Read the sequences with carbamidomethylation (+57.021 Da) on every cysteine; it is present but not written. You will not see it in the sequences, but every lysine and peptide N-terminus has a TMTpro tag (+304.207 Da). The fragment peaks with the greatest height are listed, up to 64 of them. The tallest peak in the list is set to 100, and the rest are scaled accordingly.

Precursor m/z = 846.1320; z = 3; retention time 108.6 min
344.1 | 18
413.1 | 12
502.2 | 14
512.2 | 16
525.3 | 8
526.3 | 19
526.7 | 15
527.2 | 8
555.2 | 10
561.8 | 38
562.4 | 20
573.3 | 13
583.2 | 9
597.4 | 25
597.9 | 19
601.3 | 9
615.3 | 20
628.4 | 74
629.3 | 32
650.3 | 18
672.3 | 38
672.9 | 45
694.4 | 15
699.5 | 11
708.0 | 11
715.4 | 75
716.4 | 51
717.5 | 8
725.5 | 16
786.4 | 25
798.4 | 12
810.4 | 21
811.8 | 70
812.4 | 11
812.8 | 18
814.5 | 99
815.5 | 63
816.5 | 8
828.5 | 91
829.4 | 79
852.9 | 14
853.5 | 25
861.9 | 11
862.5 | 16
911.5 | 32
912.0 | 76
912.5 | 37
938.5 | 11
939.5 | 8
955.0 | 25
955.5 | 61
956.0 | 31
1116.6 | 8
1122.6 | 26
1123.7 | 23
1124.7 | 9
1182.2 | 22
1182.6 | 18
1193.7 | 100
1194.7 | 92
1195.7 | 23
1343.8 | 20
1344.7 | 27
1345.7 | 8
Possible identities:
1. FELPFLAAPMDSVVSPATAIR, 90%
Formula: C111[13C]7H187N25[15N]2O32S | Calculated monoisotopic mass: 2535.3732 Da | Precursor mass error: +0.4 ppm | Intensity explained: 43% | Bonds covered: 8 of 20 | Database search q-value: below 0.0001 | From protein: Inosine-5'-monophosphate dehydrogenase (KY5_4859, A0A291QED8) | Location: 62-82 | Precursor neutral mass: 2535.374 Da | Residues whose order the peaks leave open: F1-L3, P4-F5, L6-A7, P9-S12, P16-R21
Fragment matches:
ion	m/z
y6	628.4
y7	715.4
y8	814.5
y13	1343.8
y13^2	672.3
y14^2	708.0
b3	694.4
b5	938.5
b7	1122.6
b8	1193.7
b12^2	812.4
b13^2	861.9
b14^2	911.5
b15^2	955.5
b13-H2O^2	852.9
y6+i	629.3
y8+i	815.5
b5+i	939.5
b7+i	1123.7
b8+i	1194.7

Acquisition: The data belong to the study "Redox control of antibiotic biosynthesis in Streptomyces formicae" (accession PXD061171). Organism: Streptomyces formicae. Conditions of this sample: material: whole-cell biomass; medium: SFM agar; time: 5 days growth. Protease for the digest: trypsin. Acquired on Orbitrap Eclipse with CID. The fragment scans are low resolution (about ±0.5 m/z).